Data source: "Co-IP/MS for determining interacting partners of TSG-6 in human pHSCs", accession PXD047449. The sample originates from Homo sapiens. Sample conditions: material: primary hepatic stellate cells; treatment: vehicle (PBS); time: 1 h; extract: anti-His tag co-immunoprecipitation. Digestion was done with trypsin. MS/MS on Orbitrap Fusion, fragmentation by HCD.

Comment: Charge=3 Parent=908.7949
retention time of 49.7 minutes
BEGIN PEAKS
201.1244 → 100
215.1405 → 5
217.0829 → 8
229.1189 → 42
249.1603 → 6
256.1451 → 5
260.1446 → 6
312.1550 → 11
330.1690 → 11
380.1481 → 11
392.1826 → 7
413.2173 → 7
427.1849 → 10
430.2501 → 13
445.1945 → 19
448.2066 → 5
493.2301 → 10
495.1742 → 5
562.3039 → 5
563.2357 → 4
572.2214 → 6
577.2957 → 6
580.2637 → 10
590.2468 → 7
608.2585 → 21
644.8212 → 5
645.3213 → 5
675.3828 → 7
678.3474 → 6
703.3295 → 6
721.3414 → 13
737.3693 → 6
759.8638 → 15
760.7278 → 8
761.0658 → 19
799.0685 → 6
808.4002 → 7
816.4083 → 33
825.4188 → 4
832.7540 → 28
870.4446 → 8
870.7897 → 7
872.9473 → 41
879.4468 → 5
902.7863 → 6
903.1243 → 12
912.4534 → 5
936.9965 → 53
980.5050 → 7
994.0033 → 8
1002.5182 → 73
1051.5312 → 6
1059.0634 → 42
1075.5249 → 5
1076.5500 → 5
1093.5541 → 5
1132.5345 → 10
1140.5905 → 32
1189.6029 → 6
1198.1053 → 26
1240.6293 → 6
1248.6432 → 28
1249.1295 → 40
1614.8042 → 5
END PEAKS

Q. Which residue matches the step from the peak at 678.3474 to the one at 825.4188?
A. The gap comes to 147.0714. The residue that fits is phenylalanine (F), residue mass 147.0684.

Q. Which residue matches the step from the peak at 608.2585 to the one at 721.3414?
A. The gap is 113.0829, which matches leucine or isoleucine (L/I), residue mass 113.0841.

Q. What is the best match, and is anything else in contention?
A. DLTDYLMKILTERGYSFTTTAER
Match probability: 99%
Close rivals: none

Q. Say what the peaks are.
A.
| m/z | ion |
|---|---|
| 577.2957 | y5 |
| 678.3474 | y6 |
| 825.4188 | y7 |
| 912.4534 | y8 |
| 1075.5249 | y9 |
| 1132.5345 | y10 |
| 644.8212 | y11^2 |
| 759.8638 | y13^2 |
| 816.4083 | y14^2 |
| 872.9473 | y15^2 |
| 936.9965 | y16^2 |
| 1002.5182 | y17^2 |
| 1059.0634 | y18^2 |
| 1140.5905 | y19^2 |
| 1198.1053 | y20^2 |
| 799.0685 | y20^3 |
| 1248.6432 | y21^2 |
| 832.7540 | y21^3 |
| 870.4446 | y22^3 |
| 229.1189 | b2 |
| 330.1690 | b3 |
| 445.1945 | b4 |
| 608.2585 | b5 |
| 721.3414 | b6 |
| 1093.5541 | b9 |
| 448.2066 | y8-17^2 |
| 1614.8042 | y14-17 |
| 994.0033 | y17-17^2 |
| 312.1550 | b3-18 |
| 427.1849 | b4-18 |
| 590.2468 | b5-18 |
| 703.3295 | b6-18 |
| 1076.5500 | b9-17 |
| 201.1244 | a2 |
| 580.2637 | a5 |
| 902.7863 | precursor-18^3 |
| 903.1243 | precursor-17^3 |
| 215.1405 | int LT |
| 217.0829 | int TD |
| 260.1446 | int MK |
| 380.1481 | int TDY |
| 392.1826 | int DYL |
| 493.2301 | int LTDY |
| 645.3213 | y11^2+i |